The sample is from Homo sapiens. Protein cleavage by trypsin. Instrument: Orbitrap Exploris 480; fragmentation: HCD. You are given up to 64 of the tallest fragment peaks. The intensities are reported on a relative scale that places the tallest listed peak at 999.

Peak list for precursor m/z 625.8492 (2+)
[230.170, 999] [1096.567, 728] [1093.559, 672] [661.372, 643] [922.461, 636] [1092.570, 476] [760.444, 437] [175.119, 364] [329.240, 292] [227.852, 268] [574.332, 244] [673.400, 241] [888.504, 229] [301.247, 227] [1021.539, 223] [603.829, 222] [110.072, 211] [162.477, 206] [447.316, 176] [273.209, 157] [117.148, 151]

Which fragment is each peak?
175.119 y1 +R, 922.461 y9, 329.240 b1 +[TMT6plex]-V, 574.332 b4 +GST, 661.372 b5 +S, 760.444 b6 +V, 888.504 b7 +Q, 301.247 a1, 230.170 cleaved tag

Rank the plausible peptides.
[TMT6plex]-VGSTSVQTSR (prob. 0.99)

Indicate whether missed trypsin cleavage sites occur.
No missed cleavages.

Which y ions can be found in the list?
y1 and y9.